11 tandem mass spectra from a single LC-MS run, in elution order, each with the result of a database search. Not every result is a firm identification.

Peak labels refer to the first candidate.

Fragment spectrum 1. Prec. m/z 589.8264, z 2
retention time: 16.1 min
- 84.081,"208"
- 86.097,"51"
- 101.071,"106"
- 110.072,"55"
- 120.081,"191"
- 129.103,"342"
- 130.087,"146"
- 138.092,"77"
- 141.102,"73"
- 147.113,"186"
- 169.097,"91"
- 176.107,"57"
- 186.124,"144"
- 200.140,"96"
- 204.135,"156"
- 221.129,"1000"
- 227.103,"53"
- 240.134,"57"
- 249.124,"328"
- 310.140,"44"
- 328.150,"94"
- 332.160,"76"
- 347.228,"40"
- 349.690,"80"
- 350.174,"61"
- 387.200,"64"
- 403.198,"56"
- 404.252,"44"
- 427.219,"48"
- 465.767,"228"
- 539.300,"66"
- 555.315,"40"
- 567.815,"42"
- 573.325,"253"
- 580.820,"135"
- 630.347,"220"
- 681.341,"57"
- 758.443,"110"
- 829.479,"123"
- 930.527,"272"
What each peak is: a2 at 221.129, y1-H2O at 129.103, b2 at 249.124, y8 at 930.527, y5 at 573.325, y8²⁺ at 465.767, imm(K-NH3) at 84.081, imm(F) at 120.081, y1 at 147.113, y1-NH3 at 130.087, precursor-H2O²⁺ at 580.820, y7 at 829.479, y6 at 758.443, int. PET at 328.150, b3-H2O at 332.160, y9²⁺ at 539.300, b3 at 350.174, b4-H2O at 403.198, int. PE at 227.103, int. PETV at 427.219, int. PET-H2O at 310.140, y5-H2O at 555.315, y3 at 347.228
Top candidate: TFTAK[Carbamidomethyl]PETVK
Reliability: 0.55
Close rivals: TFTAKPE[Carbamidomethyl]TVK - 0.15
The peaks do not settle the modification site.
Neutral mass: 1177.638 Da

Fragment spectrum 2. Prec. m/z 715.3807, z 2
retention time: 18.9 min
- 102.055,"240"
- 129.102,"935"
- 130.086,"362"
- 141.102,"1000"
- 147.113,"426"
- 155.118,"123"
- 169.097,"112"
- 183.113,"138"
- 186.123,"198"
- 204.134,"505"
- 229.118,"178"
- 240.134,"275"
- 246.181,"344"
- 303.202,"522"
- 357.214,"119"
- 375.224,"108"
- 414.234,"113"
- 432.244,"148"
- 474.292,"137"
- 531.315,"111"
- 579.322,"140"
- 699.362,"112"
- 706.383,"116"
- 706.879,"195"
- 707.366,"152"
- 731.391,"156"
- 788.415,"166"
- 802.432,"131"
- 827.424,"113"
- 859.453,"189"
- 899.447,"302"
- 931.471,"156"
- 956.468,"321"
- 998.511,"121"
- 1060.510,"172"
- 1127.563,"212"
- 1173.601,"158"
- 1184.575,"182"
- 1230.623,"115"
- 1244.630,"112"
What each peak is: no ion series assigned
Top candidate: no peptide assigned
Neutral mass: 1428.747 Da

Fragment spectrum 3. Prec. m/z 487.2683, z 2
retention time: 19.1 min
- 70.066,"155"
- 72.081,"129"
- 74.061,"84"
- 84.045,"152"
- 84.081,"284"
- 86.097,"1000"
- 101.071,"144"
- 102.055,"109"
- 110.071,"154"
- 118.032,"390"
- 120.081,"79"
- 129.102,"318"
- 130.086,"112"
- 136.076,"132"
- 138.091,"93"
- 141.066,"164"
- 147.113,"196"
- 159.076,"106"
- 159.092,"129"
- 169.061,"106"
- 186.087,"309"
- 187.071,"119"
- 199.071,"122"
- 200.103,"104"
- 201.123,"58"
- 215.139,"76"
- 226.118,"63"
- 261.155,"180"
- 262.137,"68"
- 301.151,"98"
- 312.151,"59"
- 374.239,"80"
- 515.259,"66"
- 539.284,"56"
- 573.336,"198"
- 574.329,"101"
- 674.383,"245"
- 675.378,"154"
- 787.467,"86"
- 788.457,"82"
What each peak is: imm(L/I) at 86.097, y1-H2O at 129.102, imm(K-NH3) at 84.081, y6 at 674.383, y5 at 573.336, y1 at 147.113, y2 at 261.155, imm(Q-NH3) at 84.045, imm(Q) at 101.071, b2 at 187.071, y1-NH3 at 130.086, b2-H2O at 169.061, a2 at 159.076, int. TAQ at 301.151, y7 at 787.467, imm(T) at 74.061, y3 at 374.239
Top candidate: AN[Deamidated]LTAQINK
Reliability: 0.85
Modifications: deamidation on N2 | Neutral mass: 972.522 Da

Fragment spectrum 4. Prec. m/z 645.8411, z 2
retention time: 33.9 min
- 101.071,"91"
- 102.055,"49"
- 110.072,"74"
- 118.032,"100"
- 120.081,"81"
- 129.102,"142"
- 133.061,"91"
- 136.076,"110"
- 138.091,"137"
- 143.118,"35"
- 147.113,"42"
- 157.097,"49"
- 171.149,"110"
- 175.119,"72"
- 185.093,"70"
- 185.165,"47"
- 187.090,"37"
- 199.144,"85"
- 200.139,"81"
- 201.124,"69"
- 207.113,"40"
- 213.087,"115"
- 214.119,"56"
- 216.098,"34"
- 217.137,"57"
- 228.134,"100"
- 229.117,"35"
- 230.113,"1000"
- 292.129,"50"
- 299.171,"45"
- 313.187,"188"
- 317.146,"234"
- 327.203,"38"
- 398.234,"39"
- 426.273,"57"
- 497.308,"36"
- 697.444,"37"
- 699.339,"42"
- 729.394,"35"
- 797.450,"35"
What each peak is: y2 at 230.113, y3 at 317.146, b3 at 313.187, y2-NH3 at 213.087, a2 at 171.149, imm(Y) at 136.076, int. NI at 228.134, imm(Q) at 101.071, y1 at 133.061, b2 at 199.144, int. NI-CO at 200.139, int. SP at 185.093, b4 at 426.273, int. VN at 214.119, int. YQ at 292.129, int. SP-CO at 157.097, int. NIA at 299.171, int. VNI at 327.203, b5 at 497.308, b7-H2O at 729.394
Top candidate: VVNIASYQVSPN
Reliability: 0.99
Modifications: none | Neutral mass: 1289.668 Da

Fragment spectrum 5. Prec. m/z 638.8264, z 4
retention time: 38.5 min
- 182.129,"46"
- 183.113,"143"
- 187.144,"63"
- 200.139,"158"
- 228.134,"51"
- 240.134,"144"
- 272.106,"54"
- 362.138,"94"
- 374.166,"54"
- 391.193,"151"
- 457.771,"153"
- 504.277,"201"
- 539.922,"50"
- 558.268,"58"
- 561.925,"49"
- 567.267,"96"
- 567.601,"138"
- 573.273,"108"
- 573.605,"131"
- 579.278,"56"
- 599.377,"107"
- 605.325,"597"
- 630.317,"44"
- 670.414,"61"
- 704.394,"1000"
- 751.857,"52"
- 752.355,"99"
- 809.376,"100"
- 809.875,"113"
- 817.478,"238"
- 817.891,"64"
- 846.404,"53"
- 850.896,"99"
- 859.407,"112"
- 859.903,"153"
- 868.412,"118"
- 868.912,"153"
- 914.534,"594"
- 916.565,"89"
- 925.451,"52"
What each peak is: y6 at 704.394, y5 at 605.325, y7 at 817.478, y4 at 504.277, a2 at 200.139, b16-NH3²⁺ at 859.903, b16²⁺ 13C at 868.912, y3 at 391.193, b16²⁺ at 868.412, b15-NH3²⁺ 13C at 809.875, b16-H2O²⁺ at 859.407, b15-NH3²⁺ at 809.376, b14-NH3²⁺ at 752.355, b15²⁺ at 817.891, b16³⁺ at 579.278, y3-NH3 at 374.166, b14-H2O²⁺ at 751.857, b2 at 228.134, b12²⁺ at 630.317
Top candidate: QVSDGVAH[Carbamidomethyl]IHASFNNTIVTITDR
Reliability: 0.10
Close rivals: QVSDGVAHIH[Carbamidomethyl]ASFNNTIVTITDR - 0.10; [Carbamidomethyl]-QVSDGVAHIHASFNNTIVTITDR - 0.10
The peaks do not settle the modification site.
Neutral mass: 2551.276 Da

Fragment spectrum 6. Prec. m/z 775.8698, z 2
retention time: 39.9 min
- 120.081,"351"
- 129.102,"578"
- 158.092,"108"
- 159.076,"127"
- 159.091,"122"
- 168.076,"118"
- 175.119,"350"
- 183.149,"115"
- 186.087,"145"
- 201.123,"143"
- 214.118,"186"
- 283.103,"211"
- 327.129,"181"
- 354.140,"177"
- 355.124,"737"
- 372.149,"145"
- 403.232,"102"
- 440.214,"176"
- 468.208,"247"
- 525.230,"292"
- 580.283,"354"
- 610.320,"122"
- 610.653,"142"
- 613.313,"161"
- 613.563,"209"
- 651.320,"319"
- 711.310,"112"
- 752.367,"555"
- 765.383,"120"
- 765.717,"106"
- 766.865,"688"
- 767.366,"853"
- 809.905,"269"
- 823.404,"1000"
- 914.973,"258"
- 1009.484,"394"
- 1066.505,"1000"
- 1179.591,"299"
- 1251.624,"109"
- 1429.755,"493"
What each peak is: y11 at 1066.505, y9 at 823.404, precursor-H2O²⁺ 13C at 767.366, b4-NH3 at 355.124, precursor-H2O²⁺ at 766.865, y8 at 752.367, y10 at 1009.484, y6 at 580.283, imm(F) at 120.081, y1 at 175.119, y7 at 651.320, y12 at 1179.591, b6-NH3 at 525.230, b5-NH3 at 468.208, b3-H2O at 283.103, b4-H2O at 354.140, b4 at 372.149, b2 at 186.087, imm(W) at 159.091, b2-H2O at 168.076, b7-NH3 at 711.310, a2 at 158.092
Top candidate: QGN[Deamidated]ALGWATAGGSGFR
Reliability: 0.90
Modifications: deamidation on N3 | Neutral mass: 1549.725 Da

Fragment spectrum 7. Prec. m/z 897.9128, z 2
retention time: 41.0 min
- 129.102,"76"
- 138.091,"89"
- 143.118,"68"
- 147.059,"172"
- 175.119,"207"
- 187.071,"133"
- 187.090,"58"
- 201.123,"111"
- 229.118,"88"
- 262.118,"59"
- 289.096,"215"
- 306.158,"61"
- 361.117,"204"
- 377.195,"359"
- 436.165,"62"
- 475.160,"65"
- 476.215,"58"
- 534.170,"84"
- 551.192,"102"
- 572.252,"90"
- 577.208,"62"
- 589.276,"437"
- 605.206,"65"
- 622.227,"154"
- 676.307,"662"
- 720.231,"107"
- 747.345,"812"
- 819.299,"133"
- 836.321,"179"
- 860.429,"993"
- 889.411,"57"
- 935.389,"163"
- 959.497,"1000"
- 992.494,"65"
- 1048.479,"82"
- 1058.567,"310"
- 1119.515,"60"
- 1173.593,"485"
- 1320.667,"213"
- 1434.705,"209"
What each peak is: no ion series assigned
Top candidate: no confident match
Neutral mass: 1793.811 Da

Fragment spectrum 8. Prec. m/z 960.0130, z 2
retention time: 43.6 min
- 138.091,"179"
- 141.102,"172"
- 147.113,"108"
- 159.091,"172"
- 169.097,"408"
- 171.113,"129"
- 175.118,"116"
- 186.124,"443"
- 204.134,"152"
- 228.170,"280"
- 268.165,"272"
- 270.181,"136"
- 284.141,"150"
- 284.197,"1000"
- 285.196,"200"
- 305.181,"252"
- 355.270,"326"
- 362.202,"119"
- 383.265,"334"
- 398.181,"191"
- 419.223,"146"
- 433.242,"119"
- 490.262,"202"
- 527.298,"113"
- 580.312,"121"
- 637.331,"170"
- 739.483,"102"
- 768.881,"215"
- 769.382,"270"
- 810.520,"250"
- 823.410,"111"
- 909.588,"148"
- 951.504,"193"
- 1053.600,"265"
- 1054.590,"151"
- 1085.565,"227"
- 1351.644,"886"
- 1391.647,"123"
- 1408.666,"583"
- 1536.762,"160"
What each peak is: no ion series assigned
Top candidate: unassigned
Neutral mass: 1918.011 Da

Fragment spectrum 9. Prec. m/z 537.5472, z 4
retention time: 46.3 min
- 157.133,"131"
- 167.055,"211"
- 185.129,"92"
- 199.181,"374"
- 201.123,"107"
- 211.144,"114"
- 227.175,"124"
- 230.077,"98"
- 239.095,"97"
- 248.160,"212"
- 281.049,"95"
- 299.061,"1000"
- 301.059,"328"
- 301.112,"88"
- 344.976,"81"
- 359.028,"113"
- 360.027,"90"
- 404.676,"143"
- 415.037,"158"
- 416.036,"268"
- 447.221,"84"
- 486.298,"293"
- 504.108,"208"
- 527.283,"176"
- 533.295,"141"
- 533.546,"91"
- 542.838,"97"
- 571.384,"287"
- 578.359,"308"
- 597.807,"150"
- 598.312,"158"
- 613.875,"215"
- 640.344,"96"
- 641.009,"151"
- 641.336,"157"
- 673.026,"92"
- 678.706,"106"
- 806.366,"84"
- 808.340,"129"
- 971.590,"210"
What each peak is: a2 at 199.181, y11²⁺ at 578.359, y9²⁺ at 486.298, y5 at 571.384, y12²⁺ at 613.875, y2 at 248.160, y9 at 971.590, b5 at 527.283, b6 at 598.312, y19³⁺ at 641.009, precursor-NH3⁴⁺ at 533.295, int. LA-CO at 157.133, b8 at 808.340, b2 at 227.175, int. PL at 211.144, int. IS at 201.123, y20³⁺ at 678.706, int. DN at 230.077, y10²⁺ at 542.838, int. LA at 185.129, precursor-NH3⁴⁺ 13C at 533.546, int. DNA at 301.112
Top candidate: LLDNAAADLAAISGQKPLITK + an aluminium ion in place of three protons (+23.958 Da) (site open)
Reliability: 0.90
Neutral mass: 2146.160 Da

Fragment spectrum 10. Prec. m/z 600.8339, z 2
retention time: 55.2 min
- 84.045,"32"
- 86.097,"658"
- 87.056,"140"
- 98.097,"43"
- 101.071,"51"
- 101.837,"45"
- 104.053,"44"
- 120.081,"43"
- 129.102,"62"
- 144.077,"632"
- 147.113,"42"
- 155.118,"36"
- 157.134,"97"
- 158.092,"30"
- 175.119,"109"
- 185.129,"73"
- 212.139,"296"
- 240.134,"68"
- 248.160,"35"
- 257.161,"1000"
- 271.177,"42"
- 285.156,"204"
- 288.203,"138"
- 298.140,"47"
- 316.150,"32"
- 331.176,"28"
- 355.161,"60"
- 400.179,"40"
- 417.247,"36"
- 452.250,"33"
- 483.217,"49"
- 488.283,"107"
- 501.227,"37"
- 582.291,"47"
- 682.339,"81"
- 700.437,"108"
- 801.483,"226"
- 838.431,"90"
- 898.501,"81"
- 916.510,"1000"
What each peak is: y7 at 916.510, a3 at 257.161, imm(L/I) at 86.097, a2 at 144.077, y6 at 801.483, b3 at 285.156, a1 at 87.056, y2 at 288.203, y1 at 175.119, y5 at 700.437, y7-H2O at 898.501, b5-H2O at 483.217, y2-NH3 at 271.177, b4 at 400.179, b5 at 501.227, y3 at 417.247, imm(E-H2O) at 84.045, y1-NH3 at 158.092
Top candidate: NGIDTLK[Acetyl]ELR
Reliability: 0.90
Modifications: acetylation on K7 | Neutral mass: 1199.653 Da

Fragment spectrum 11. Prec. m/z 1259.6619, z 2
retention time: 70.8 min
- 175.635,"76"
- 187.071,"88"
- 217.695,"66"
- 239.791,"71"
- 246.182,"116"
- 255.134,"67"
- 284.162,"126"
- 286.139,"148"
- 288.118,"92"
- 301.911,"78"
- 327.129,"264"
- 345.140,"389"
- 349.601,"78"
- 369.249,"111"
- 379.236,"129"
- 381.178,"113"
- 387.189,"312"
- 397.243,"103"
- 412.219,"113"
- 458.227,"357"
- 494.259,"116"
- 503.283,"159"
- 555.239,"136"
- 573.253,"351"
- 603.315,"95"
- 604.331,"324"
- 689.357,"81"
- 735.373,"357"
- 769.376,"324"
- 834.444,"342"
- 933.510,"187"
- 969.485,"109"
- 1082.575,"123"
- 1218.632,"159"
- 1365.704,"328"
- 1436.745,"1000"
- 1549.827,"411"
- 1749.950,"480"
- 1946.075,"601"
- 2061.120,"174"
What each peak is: y13 at 1436.745, y18 at 1946.075, y16 at 1749.950, y14 at 1549.827, b4 at 345.140, b5 at 458.227, y7 at 735.373, b6 at 573.253, y8 at 834.444, y12 at 1365.704, y6 at 604.331, b8 at 769.376, int. TGID at 387.189, b4-H2O at 327.129, y9 at 933.510, y19 at 2061.120, y11 at 1218.632, y5 at 503.283, int. DK[Acetyl] at 286.139, b6-H2O at 555.239, int. PVS at 284.162, b11 at 1082.575, y2 at 246.182, int. K[Acetyl]VV at 369.249, b10 at 969.485, int. PVSL at 397.243, b3 at 288.118, b2 at 187.071
Top candidate: DATGIDPVSLIAFDK[Acetyl]VVMTADAVK
Reliability: 0.90
Modifications: acetylation on K15 | Neutral mass: 2517.309 Da

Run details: Experimental condition: method: data-dependent acquisition. Peptides were generated by digestion with trypsin. Fragmentation technique: HCD.